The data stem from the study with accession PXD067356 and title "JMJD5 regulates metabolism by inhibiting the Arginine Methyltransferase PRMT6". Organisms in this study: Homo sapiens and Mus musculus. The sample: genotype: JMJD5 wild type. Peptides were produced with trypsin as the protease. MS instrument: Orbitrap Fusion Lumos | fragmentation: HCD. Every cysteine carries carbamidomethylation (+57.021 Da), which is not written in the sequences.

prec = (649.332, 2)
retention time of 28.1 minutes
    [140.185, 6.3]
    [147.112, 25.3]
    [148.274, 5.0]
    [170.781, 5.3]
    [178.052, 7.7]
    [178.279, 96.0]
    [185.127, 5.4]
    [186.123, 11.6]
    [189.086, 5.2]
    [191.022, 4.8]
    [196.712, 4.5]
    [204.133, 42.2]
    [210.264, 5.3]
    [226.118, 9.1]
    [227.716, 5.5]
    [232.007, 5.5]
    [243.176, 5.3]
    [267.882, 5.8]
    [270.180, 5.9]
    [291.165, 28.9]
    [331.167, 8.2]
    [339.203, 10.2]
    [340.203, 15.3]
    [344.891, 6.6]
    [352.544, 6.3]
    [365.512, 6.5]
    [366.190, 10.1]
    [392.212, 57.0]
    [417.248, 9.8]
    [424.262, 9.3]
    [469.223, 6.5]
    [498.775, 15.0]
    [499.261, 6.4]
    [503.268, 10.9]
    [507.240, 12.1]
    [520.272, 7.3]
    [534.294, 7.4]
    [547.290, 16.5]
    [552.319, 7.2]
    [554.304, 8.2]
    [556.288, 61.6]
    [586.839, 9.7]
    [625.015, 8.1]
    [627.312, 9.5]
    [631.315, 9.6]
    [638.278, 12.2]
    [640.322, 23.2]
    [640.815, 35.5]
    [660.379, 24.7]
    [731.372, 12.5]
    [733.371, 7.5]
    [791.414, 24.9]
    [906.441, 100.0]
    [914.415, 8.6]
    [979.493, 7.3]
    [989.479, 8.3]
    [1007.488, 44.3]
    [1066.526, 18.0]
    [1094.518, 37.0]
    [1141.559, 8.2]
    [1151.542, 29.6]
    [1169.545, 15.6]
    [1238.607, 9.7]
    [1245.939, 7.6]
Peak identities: 147.112: y1 +K | 204.133: y2 +G | 291.165: y3 +S | 392.212: y4 +T | 507.240: y5 +D | 638.278: y6 +M | 914.415: y8 +YL | 1141.559: y10 +NI | 547.290: b4 | 660.379: b5 +L | 791.414: b6 +M | 906.441: b7 +D | 1007.488: b8 +T | 1094.518: b9 +S | 1151.542: b10 +G | 186.123: y2-H2O | 989.479: b8-H2O | 979.493: a8 | 1066.526: a9 | 640.322: precursor-H2O++ | 640.815: precursor-NH3++ | 189.086: int TS
Proposed sequence: RNIYLMDTSGK - near certain, 99%
Modified residues: none
Bonds covered: 9 of 10
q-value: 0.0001
Source protein: Replication protein A 70 kDa DNA-binding subunit (RPA1, P27694)
Precursor neutral mass: 1296.649 Da
Residues whose order the peaks leave open: N2-I3